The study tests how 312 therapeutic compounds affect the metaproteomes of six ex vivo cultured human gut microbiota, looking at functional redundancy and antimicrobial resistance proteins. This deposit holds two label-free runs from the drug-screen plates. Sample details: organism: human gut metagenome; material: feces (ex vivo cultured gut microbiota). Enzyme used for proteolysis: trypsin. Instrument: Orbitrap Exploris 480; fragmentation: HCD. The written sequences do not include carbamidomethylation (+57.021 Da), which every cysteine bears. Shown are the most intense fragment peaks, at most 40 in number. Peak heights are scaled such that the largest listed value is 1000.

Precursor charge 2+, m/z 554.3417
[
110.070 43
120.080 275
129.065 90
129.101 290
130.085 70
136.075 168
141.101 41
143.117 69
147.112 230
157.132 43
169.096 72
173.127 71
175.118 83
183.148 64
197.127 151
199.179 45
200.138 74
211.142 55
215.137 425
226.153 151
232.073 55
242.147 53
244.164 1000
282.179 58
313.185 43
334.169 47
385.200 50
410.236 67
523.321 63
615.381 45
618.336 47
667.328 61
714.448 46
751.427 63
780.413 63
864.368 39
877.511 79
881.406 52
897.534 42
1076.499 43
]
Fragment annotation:
- 147.112: y1 +K
- 244.164: y2 +P
- 897.534: y8
- 211.142: b2 +IP
- 282.179: b3 +A
- 523.321: b5 +LQ
- 129.101: y1-18
- 130.085: y1-17
- 226.153: y2-18
- 183.148: a2
- 313.185: internal ALQ
- 410.236: internal PALQ
Sequences that fit:
  IPALQIIDPK, 99%
Mods: none | Formula: C52H90N12O14 | Calculated mass: 1106.6699 Da | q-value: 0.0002 | Observed mass: 1106.669 Da